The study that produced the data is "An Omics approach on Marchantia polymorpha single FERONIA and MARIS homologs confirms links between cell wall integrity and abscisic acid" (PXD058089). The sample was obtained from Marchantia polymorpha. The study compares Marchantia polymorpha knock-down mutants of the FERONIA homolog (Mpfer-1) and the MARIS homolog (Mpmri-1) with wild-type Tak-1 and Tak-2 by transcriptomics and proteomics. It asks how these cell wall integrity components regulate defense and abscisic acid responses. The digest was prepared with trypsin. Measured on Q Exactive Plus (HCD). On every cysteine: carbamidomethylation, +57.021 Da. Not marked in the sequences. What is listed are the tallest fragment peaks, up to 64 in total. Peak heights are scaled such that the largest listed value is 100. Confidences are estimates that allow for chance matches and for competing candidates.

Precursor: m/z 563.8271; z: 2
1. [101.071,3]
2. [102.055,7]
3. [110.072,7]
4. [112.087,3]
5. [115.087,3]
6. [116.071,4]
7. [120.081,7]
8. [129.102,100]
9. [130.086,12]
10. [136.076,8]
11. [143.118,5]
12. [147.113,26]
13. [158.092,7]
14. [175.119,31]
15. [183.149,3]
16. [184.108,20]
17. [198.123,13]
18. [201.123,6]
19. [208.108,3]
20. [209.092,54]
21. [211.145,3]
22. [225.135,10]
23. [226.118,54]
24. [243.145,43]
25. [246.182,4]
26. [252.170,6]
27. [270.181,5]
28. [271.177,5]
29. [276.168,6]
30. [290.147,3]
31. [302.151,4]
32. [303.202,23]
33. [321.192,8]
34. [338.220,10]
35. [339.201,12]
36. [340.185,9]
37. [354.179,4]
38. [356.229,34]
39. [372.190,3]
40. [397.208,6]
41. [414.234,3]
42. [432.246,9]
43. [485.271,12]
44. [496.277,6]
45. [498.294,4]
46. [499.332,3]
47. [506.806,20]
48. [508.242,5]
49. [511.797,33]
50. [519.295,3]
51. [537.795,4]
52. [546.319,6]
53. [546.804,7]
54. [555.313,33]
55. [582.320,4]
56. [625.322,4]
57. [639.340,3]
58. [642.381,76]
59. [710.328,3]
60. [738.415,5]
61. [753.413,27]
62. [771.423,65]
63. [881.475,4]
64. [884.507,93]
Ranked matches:
1) NKIEPLEGVK - 99%
Molecular formula: C50H87N13O16
Share of listed intensity explained: 71%
Cleavages seen: 9 of 9
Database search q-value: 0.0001
Fragment assignments: 102.06: imm(E), 129.10: y1-H2O+, 130.09: y1-NH3+, 147.11: y1+, 183.15: internal PL-CO, 211.15: internal PL, 225.14: b2-H2O+, 226.12: b2-NH3+, 243.15: b2+, 246.18: y2+, 303.20: y3+, 338.22: b3-H2O+, 339.20: b3-NH3+, 340.19: internal IEP, 356.23: b3+, 397.21: internal PLEG, 414.23: y4-H2O+, 432.25: y4+, 485.27: b4+, 496.28: internal PLEGV, 498.29: y9-NH3++, 506.81: y9++, 555.31: precursor-NH3++, 582.32: b5+, 642.38: y6+, 753.41: y7-H2O+, 771.42: y7+, 881.48: b8+, 884.51: y8+